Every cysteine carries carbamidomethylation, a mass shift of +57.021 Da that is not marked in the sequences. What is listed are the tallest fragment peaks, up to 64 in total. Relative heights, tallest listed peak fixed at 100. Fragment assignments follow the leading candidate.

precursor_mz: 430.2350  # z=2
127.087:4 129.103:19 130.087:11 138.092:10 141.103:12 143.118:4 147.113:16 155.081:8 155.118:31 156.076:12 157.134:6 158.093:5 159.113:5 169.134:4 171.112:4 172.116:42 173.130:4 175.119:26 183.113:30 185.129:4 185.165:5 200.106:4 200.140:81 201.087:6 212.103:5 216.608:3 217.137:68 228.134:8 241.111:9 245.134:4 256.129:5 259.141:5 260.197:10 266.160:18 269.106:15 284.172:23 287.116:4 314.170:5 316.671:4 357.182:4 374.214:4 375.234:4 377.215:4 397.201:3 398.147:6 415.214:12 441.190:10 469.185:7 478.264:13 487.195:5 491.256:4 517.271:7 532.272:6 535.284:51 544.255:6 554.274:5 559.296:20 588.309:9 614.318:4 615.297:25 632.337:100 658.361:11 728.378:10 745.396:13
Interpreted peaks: 175.119 y1, 377.215 y3, 478.264 y4, 535.284 y5, 632.337 y6, 316.671 y6^2+, 228.134 b2, 158.093 y1-NH3, 259.141 y2-NH3, 517.271 y5-H2O, 200.140 a2, 256.129 int. PGT
Top candidate: NLPGTTTR - 99%
Mods: none
Monoisotopic mass: 858.4559 Da
Mass error: -0.6 ppm
Intensity explained: 35%
Backbone bonds with an ion: 5 of 7
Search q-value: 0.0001
Protein: Protease (PMI1590, B4EYA4)
Position in protein: 441-448
Observed mass: 858.455 Da
Residues whose order the peaks leave open: N1-L2
Likely interfering peptide: MLAEMHK/2 at m/z 430.21, with 147.113 y1, 245.134 b2, 284.172 y2, 415.214 y3, 544.255 y4, 615.297 y5, 728.378 y6

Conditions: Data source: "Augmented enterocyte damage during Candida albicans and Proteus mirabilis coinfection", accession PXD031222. Species listed for the study: Candida albicans and Proteus mirabilis HI4320. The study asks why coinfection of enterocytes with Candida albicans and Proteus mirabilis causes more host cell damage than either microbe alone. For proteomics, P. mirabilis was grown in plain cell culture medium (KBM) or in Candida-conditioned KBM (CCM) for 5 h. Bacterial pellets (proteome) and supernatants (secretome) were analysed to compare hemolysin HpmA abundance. Sample details: strain: HI4320; medium: KBM cell culture medium; treatment: none (unconditioned medium); time: 5 h. enzyme=trypsin. Spectrometer: Q Exactive HF.